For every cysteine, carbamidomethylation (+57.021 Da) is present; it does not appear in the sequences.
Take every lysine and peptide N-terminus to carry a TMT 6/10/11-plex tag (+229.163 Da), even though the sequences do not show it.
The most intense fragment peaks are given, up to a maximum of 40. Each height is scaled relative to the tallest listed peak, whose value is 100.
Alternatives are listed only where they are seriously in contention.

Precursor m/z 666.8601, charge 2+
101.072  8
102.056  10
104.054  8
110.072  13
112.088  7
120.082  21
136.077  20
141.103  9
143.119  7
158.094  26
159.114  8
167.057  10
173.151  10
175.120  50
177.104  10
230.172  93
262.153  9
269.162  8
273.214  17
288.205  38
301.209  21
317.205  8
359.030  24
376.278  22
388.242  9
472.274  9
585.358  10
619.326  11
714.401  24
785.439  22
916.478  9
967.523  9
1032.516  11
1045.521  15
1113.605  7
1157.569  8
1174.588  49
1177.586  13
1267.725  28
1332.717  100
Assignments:
mz,ion
102.056,immonium E
104.054,immonium M
112.088,immonium R-NH3
158.094,y1-NH3
175.120,y1
230.172,cleaved tag
273.214,a1
288.205,y2
301.209,b1
472.274,b3
585.358,b4
619.326,y5
714.401,b5
785.439,b6
916.478,b7
1032.516,y9
1045.521,b8
1332.717,precursor
Candidates: {"AGNLEAMELR": 0.99}
PTMs: only the fixed ones | Precursor error: -1.0 ppm | Bond coverage: 8 of 9 | Protein match: Outer-membrane lipoprotein carrier protein (lolA, Q0KDL8) | Position in protein: 164-173 | Taxon: Cupriavidus necator | Measured neutral mass: 1331.706 Da

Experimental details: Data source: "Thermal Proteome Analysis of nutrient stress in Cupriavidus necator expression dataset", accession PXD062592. The material is from Cupriavidus necator H16. Sample conditions: strain: H16; material: cells. The enzyme used for digestion was trypsin. Mass spectrometer: Q Exactive. Fragment m/z values are singly charged equivalents where a charge could be assigned, and as recorded otherwise.